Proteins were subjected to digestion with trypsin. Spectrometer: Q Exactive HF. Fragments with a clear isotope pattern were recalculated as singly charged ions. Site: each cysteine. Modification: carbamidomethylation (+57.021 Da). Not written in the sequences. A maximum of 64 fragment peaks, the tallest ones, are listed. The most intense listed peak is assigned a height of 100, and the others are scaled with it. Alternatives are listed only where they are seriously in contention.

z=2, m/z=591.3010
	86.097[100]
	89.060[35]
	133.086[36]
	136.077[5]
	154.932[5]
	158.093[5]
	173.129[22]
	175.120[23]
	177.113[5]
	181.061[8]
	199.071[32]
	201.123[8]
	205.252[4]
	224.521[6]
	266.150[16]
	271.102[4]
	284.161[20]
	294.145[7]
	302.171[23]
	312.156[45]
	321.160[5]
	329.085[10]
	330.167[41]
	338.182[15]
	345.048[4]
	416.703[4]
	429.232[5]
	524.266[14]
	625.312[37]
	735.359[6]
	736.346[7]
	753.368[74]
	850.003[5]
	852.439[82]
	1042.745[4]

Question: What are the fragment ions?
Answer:
- 175.120: y1
- 338.182: y2
- 524.266: y3
- 625.312: y4
- 753.368: y5
- 852.439: y6
- 330.167: b3
- 429.232: b4
- 158.093: y1-NH3
- 321.160: y2-NH3
- 735.359: y5-H2O
- 736.346: y5-NH3
- 199.071: b2-H2O
- 312.156: b3-H2O
- 302.171: a3
- 173.129: internal SL-CO
- 201.123: internal SL
- 86.097: imm L/I
- 136.077: imm Y

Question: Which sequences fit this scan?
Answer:
#1 [Acetyl]-SSLVQTWYR	very high

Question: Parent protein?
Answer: Uncharacterized protein (BJF96_g1836, A0A2J8CCW4), residues 2 to 10.

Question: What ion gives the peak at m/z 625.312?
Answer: m/z 625.312, ion y4, the last 4 residues (TWYR), charge 1+.